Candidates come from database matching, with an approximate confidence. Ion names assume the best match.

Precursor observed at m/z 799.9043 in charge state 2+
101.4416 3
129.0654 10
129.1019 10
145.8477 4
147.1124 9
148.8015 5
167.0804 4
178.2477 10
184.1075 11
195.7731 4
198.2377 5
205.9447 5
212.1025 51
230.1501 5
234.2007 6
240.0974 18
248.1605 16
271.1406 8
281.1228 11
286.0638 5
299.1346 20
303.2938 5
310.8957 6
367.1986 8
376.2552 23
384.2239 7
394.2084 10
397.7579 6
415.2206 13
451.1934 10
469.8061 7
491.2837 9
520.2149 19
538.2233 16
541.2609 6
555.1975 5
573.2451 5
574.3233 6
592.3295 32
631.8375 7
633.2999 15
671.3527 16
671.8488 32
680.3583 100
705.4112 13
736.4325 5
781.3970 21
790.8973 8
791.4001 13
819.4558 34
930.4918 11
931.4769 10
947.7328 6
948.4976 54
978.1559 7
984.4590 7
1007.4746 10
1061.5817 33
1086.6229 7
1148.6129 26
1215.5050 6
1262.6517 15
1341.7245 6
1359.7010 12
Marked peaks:
y(12)^2+	680.3583
y(8)	948.4976
a(2)	212.1025
y(7)	819.4558
y(9)	1061.5817
y(5)	592.3295
y(12)-17^2+	671.8488
y(10)	1148.6129
y(3)	376.2552
int PNS	299.1346
b(5)-18	520.2149
b(2)	240.0974
y(2)	248.1605
y(12)-18^2+	671.3527
b(5)	538.2233
y(11)	1262.6517
b(6)-18	633.2999
y(6)	705.4112
precursor-18^2+ iso1	791.4001
y(12)	1359.7010
y(8)-18	930.4918
int PNS-18	281.1228
b(4)	451.1934
y(1)-18	129.1019
y(8)-17	931.4769
b(9)	1007.4746
y(1)	147.1124
y(4)	491.2837
precursor-18^2+	790.8973
y(11)^2+	631.8375
y(5)-18	574.3233
int PNSIE	541.2609
y(2)-18	230.1501
Call: (-17.03)-QQPNSIENITDKTK
Est. probability: 99%
Could also be: none in contention
Mass error: -0.4 ppm | Intensity explained: 75% | Bond coverage: 12 of 13 | Order taken from the database: Q1-Q2

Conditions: The sample derives from Prevotella intermedia ATCC 25611 = DSM 20706. Sample details: strain: ATCC 25611. Enzyme used for proteolysis: trypsin. MS instrument: Orbitrap Fusion Lumos.